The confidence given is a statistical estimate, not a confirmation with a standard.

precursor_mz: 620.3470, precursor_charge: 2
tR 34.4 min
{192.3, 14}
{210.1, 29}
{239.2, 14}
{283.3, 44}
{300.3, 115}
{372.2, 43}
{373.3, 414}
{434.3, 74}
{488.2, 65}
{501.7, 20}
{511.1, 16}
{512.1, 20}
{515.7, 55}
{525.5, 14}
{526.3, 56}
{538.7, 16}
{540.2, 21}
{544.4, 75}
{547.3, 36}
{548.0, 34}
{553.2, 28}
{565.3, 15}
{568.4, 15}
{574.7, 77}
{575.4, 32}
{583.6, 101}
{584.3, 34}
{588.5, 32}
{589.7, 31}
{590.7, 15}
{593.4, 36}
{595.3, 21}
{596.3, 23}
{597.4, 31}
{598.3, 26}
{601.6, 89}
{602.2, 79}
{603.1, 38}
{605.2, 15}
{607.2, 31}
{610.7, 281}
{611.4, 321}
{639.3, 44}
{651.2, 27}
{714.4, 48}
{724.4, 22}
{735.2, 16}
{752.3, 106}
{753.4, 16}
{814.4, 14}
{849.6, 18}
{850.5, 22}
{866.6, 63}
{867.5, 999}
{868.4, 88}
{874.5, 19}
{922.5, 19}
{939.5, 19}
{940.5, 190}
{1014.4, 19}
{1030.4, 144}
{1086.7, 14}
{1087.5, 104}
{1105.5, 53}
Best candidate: HR[Label:13C(6)]PELIDYGK[Label:13C(6)]
ID confidence: 99%
PTMs: a heavy SILAC label on R2 and a heavy SILAC label on K10
Chemical formula: C43[13C]12H86N16O16
Mass error: -1.3 ppm
Backbone bonds with an ion: 7 of 9
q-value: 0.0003
Taxon: Mus musculus
Precursor neutral mass: 1238.679 Da
Residues the ladder does not order: H1-R2, P3-E4
Explained peaks:
210.1 y2+
283.3 b2-NH3+
300.3 b2+
373.3 y3+
488.2 y4+
526.3 b4+
601.6 y5+
611.4 precursor-H2O++
639.3 b5+
714.4 y6+
724.4 a6+
752.3 b6+
753.4 b6+ iso1
850.5 b7-NH3+
867.5 b7+
868.4 b7+ iso1
940.5 y8+
1030.4 b8+
1087.5 b9+

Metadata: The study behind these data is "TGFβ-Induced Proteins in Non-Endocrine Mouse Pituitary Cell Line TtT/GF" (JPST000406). Taxonomy: Mus musculus. Recorded for this sample: strain: TtT/GF; material: cultured cells; silac mix: vehicle (light) and TGFβ (heavy); fraction: fraction 13. The peptides result from digestion with trypsin. What were the spectra measured on? LTQ Orbitrap. Fragments were measured at unit resolution, so match them within 0.5 m/z.